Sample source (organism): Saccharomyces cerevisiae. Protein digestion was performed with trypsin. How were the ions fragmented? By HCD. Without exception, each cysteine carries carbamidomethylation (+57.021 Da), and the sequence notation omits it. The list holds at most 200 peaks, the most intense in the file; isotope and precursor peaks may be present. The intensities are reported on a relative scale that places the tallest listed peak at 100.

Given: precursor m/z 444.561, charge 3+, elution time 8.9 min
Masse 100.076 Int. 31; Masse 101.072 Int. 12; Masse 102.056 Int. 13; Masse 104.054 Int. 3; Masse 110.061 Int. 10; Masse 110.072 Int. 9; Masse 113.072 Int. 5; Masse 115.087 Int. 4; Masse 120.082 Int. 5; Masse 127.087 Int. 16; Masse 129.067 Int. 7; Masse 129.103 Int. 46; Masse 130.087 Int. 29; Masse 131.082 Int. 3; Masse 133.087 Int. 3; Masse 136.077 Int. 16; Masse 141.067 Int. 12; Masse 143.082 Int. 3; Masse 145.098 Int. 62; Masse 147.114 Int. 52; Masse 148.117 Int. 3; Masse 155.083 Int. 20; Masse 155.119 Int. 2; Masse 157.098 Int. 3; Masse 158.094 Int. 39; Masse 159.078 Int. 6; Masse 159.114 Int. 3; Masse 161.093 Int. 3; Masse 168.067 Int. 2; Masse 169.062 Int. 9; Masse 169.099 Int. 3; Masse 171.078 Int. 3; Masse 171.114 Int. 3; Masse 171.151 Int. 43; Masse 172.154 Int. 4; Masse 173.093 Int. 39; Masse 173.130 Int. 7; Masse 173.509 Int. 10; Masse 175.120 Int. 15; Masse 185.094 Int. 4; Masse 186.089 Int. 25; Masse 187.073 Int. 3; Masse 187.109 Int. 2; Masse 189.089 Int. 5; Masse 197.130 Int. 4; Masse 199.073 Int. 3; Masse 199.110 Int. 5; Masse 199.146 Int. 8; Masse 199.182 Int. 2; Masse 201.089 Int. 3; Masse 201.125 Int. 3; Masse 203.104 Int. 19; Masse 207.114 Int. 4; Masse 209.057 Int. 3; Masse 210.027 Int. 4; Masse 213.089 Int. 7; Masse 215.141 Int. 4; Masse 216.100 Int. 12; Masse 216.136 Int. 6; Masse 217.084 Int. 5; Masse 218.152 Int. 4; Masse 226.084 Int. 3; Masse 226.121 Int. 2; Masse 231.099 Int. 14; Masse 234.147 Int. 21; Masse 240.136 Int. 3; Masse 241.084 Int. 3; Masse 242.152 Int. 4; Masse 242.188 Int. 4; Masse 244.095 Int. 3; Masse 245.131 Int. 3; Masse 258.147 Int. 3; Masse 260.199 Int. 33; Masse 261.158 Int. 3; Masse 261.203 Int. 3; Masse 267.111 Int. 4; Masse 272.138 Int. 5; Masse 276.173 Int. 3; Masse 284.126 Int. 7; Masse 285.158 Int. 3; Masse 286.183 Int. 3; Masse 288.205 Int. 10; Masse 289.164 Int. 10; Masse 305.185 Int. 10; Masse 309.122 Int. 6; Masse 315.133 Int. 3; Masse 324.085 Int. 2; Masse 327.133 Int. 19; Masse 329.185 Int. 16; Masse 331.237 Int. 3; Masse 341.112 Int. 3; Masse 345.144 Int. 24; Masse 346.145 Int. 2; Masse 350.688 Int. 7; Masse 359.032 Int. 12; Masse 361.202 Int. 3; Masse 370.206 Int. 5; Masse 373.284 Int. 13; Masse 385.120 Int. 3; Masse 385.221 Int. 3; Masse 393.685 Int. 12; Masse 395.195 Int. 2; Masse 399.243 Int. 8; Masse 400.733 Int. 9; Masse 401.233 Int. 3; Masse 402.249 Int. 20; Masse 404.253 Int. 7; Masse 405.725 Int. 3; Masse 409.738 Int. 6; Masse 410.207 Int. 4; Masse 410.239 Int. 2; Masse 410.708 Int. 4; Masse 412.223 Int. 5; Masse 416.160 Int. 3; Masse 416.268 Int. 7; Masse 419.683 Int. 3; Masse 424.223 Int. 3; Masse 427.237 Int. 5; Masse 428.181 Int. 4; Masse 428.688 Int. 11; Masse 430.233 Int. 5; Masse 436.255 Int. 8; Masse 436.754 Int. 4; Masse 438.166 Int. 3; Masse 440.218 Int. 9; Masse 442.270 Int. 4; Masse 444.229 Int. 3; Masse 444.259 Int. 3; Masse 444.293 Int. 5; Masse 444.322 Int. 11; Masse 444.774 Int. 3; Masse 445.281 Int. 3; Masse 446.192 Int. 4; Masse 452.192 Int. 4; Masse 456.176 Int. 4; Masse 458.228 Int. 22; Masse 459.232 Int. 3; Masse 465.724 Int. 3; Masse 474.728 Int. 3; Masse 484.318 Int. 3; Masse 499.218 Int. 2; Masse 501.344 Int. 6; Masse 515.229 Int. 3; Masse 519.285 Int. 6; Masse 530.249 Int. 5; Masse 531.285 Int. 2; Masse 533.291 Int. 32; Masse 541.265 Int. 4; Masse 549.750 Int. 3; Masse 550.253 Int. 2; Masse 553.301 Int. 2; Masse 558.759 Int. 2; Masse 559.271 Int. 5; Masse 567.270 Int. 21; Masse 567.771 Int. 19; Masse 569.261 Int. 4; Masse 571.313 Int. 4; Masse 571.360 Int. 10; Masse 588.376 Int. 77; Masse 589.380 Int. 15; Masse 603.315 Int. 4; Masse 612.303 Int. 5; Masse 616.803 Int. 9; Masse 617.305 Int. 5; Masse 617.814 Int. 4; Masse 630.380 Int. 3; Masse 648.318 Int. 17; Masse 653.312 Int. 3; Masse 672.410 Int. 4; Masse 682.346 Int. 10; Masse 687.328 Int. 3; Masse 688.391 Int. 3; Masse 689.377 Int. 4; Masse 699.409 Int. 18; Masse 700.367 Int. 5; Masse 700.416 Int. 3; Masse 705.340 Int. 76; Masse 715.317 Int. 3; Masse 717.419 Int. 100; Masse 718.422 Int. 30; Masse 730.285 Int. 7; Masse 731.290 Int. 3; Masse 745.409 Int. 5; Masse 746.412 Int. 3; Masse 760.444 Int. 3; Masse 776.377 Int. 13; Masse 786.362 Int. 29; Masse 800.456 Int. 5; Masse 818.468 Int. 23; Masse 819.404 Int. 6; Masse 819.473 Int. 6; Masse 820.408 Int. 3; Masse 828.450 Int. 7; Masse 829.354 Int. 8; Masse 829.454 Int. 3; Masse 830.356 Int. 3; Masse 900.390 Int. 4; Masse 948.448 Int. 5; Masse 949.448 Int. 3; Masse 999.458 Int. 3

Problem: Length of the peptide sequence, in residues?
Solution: Its length is 12 residues.

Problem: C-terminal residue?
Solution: Residue: lysine (K).

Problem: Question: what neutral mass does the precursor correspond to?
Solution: The calculation (m/z − 1.00728) × 3 returns 1330.661 Da.

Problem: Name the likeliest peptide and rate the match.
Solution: VVGQEHYDVASK (0.99)

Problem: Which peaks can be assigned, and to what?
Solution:
ion	m/z
immonium Q	101.072
immonium E	102.056
immonium H	110.072
y1-H2O	129.103
y1-NH3	130.087
immonium Y	136.077
y1	147.114
y1 isotope	148.117
a2	171.151
a2 isotope	172.154
b2	199.146
y2-H2O	216.136
y2	234.147
y3	305.185
y4	404.253
y7++	410.207
y7++ isotope	410.708
y8-H2O++	465.724
y8++	474.728
y5	519.285
y9-NH3++	530.249
y10-NH3++	558.759
y10++	567.270
y10++ isotope	567.771
y11++	616.803
y11++ isotope	617.305
y6	682.346
y7	819.404
y7 isotope	820.408
y8	948.448
y8 isotope	949.448